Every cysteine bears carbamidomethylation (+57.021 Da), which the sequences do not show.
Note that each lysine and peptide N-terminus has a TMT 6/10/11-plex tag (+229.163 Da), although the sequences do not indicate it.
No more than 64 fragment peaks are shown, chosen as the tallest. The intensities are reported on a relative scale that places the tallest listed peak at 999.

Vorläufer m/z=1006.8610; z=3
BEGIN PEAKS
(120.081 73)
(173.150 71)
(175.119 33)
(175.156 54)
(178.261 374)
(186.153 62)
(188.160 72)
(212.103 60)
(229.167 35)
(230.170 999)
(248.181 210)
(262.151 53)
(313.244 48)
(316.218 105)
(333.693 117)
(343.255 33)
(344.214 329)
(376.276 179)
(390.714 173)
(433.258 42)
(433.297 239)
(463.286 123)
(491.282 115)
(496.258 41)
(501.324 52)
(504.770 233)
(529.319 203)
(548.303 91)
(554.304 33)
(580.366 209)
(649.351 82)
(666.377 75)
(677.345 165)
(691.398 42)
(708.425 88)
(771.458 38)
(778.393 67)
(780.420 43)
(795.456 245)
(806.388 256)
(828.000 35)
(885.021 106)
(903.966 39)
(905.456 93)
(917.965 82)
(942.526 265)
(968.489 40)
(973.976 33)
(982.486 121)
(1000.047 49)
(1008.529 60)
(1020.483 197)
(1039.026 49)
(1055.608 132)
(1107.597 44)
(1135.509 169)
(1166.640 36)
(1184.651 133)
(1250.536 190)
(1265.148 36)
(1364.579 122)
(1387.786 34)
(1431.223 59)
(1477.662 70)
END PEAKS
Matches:
1. NFGEEVDDDNLKELFSQFGK (very high)
Mods: only the fixed ones
Calculated mass: 3017.5591 Da
Matched intensity: 69%
Neutral mass: 3017.561 Da
Order not fixed by the main ion series: none
Matched peaks: 376.276 is y1 | 433.297 is y2 | 580.366 is y3 | 708.425 is y4 | 795.456 is y5 | 942.526 is y6 | 1055.608 is y7 | 1184.651 is y8 | 771.458 is y9²⁺ | 828.000 is y10²⁺ | 885.021 is y11²⁺ | 1000.047 is y13²⁺ | 344.214 is b1 | 491.282 is b2 | 548.303 is b3 | 677.345 is b4 | 806.388 is b5 | 905.456 is b6 | 1020.483 is b7 | 1135.509 is b8 | 1250.536 is b9 | 1364.579 is b10 | 1477.662 is b11 | 917.965 is b12²⁺ | 982.486 is b13²⁺ | 1039.026 is b14²⁺ | 691.398 is y4-NH3 | 1166.640 is y8-H2O | 973.976 is b13-NH3²⁺ | 316.218 is a1 | 463.286 is a2 | 649.351 is a4 | 778.393 is a5 | 120.081 is immonium F | 230.170 is cleaved tag

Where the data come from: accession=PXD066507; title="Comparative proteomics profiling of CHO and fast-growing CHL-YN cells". Sample species: Cricetulus griseus. The sample: tmt channels: CHO-K1-IgG cells, CHL-YN-IgG cells, lung tissue (triplicates); fraction: 12. The digest was prepared with trypsin. Spectra were acquired by HCD fragmentation; the instrument was Orbitrap Fusion Lumos.